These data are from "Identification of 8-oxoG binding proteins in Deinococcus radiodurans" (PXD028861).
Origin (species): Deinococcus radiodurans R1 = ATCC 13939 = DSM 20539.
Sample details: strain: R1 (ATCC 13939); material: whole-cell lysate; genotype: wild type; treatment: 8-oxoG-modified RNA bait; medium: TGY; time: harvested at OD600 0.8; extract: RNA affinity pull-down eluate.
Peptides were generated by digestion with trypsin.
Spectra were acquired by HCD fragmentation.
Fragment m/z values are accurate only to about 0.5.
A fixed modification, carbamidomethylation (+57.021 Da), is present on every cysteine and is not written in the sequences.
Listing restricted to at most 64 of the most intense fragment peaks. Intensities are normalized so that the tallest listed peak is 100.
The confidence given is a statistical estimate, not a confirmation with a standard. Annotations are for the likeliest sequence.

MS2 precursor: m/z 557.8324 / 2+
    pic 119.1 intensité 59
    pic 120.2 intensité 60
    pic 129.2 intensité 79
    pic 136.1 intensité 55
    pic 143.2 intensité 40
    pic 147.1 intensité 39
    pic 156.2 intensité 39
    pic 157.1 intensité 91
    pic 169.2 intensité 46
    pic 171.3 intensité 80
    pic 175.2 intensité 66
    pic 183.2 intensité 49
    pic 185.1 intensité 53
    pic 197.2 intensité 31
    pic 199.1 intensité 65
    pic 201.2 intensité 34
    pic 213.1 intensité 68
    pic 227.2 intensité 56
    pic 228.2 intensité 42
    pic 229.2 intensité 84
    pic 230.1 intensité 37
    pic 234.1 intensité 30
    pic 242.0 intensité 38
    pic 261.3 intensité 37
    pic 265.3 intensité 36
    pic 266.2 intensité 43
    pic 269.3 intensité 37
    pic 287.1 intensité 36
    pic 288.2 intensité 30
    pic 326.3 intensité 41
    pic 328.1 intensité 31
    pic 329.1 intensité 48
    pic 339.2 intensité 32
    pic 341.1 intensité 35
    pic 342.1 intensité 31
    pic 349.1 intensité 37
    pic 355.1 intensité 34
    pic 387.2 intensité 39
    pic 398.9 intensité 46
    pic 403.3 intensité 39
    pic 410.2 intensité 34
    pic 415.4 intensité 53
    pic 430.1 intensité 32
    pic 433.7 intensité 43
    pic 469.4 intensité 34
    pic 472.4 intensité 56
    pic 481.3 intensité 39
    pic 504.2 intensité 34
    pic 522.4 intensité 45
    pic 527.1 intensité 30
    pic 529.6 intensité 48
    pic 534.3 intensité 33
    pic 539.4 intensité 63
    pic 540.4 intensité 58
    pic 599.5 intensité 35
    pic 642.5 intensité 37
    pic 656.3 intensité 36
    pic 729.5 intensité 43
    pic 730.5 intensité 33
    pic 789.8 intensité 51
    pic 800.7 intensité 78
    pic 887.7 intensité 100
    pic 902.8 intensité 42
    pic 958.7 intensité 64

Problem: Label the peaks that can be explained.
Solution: 175.2 y(1)+, 472.4 y(4)+, 642.5 y(6)+, 729.5 y(7)+, 800.7 y(8)+, 887.7 y(9)+, 958.7 y(10)+, 157.1 b(2)+, 129.2 a(2)+, 529.6 y(5)+ or y(11)++

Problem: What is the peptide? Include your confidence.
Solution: {"GVASASLGALLR": "99%"}

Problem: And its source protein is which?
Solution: CTP synthase (pyrG, Q9RU23), residues 17 to 28.